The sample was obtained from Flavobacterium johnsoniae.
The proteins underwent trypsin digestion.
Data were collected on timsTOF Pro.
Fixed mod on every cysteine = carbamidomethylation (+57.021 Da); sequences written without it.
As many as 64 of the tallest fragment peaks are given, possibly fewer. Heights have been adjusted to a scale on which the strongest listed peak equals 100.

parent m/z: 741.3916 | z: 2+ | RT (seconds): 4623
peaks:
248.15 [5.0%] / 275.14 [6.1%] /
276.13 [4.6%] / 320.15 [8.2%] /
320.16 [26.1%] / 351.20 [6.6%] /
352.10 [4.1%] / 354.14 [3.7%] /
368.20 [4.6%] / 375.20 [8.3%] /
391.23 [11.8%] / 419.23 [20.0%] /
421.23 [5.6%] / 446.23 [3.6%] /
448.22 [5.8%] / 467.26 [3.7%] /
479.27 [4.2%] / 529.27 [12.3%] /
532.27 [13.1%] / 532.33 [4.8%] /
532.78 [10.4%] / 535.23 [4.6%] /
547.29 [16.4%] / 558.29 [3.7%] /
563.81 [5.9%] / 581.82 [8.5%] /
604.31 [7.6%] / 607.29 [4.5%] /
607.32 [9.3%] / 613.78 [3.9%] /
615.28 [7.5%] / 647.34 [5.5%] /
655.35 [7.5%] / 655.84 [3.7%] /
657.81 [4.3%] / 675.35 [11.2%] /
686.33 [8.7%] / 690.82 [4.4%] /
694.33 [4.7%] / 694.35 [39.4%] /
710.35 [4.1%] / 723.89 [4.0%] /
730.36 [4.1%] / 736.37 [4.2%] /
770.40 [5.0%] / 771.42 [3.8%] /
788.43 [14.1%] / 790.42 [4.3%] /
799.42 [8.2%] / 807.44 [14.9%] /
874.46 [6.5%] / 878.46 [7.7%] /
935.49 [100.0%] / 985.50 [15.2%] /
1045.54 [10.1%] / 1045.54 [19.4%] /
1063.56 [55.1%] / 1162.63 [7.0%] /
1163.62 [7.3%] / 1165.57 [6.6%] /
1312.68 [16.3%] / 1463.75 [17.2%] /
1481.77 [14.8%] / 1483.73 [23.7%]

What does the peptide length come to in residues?
Residues: 14.

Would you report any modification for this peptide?
No modifications to list.

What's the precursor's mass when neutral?
The neutral mass is 1480.769 Da, from (m/z − 1.00728) × 2.

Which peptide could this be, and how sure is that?
TAFVQGAISQQGFK
Estimated probability: 99%

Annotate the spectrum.
- y(3), 351.20
- y(4), 479.27
- y(5), 607.32
- y(6), 694.35
- y(7), 807.44
- y(8), 878.46
- y(9), 935.49
- y(10), 1063.56
- y(10)²⁺, 532.27
- y(11), 1162.63
- y(11)²⁺, 581.82
- y(12)²⁺, 655.35
- b(3), 320.16
- b(4), 419.23
- b(5), 547.29
- b(6), 604.31
- b(7), 675.35
- b(8), 788.43
- y(7)-NH3, 790.42
- y(10)-H2O, 1045.54
- b(5)-H2O, 529.27
- b(8)-NH3, 771.42
- b(10)-H2O, 985.50
- a(4), 391.23
- precursor, 1481.77
- internal FVQ, 375.20

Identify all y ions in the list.
y3, y4, y5, y6, y7, y8, y9, y10, y11 and y12.

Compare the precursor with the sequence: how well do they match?
That is an error of +0.8 ppm, since the calculated m/z is 741.3910.

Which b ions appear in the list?
b3, b4, b5, b6, b7 and b8.